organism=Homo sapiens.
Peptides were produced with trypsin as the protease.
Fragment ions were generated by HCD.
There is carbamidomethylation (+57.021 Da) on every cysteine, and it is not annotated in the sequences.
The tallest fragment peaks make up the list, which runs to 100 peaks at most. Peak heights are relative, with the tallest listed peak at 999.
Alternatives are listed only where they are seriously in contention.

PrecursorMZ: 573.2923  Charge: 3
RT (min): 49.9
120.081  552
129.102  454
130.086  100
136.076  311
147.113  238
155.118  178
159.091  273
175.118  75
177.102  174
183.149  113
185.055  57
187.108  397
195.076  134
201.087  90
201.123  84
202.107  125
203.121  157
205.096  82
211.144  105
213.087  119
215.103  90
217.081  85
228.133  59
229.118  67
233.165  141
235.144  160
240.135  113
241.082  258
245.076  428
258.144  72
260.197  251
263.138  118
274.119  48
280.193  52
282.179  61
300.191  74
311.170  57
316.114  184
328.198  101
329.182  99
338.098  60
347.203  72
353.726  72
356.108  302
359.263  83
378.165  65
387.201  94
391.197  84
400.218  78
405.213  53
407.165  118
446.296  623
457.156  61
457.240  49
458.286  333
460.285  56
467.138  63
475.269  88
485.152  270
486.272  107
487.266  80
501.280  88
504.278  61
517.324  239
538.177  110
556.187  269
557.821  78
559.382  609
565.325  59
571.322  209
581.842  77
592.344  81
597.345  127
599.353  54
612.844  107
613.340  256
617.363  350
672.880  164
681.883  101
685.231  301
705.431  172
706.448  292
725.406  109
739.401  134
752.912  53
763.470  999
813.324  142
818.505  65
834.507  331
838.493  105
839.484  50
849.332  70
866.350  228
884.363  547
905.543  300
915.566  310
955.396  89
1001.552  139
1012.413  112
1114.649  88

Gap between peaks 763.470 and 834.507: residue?
A gap of 71.037 fits alanine (A), residue mass 71.037.

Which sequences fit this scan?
{"[Gln->pyro-Glu]-QEDEAEKAAGFISVLK": "very high"}

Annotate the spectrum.
147.113 [y1] | 260.197 [y2] | 359.263 [y3] | 446.296 [y4] | 559.382 [y5] | 280.193 [y5++] | 706.448 [y6] | 353.726 [y6++] | 763.470 [y7] | 834.507 [y8] | 905.543 [y9] | 517.324 [y10++] | 581.842 [y11++] | 617.363 [y12++] | 681.883 [y13++] | 739.401 [y14++] | 241.082 [b2] | 356.108 [b3] | 485.152 [b4] | 556.187 [b5] | 685.231 [b6] | 813.324 [b7] | 407.165 [b7++] | 884.363 [b8] | 955.396 [b9] | 1012.413 [b10] | 129.102 [y1-H2O] | 130.086 [y1-NH3] | 672.880 [y13-H2O++] | 338.098 [b3-H2O] | 467.138 [b4-H2O] | 538.177 [b5-H2O] | 866.350 [b8-H2O] | 213.087 [a2] | 457.156 [a4] | 177.102 [internal GF-CO] | 187.108 [internal SV] | 201.087 [internal EA] | 201.123 [internal IS] | 205.096 [internal GF] | 217.081 [internal ED-CO] | 240.135 [internal EK-H2O] | 245.076 [internal ED] | 258.144 [internal EK] | 282.179 [internal ISV-H2O] | 300.191 [internal ISV] | 311.170 [internal AEK-H2O] | 316.114 [internal DEA] | 328.198 [internal KAAG] | 329.182 [internal AEK] | 400.218 [internal AEKA] | 405.213 [internal GFIS] | 120.081 [imm F]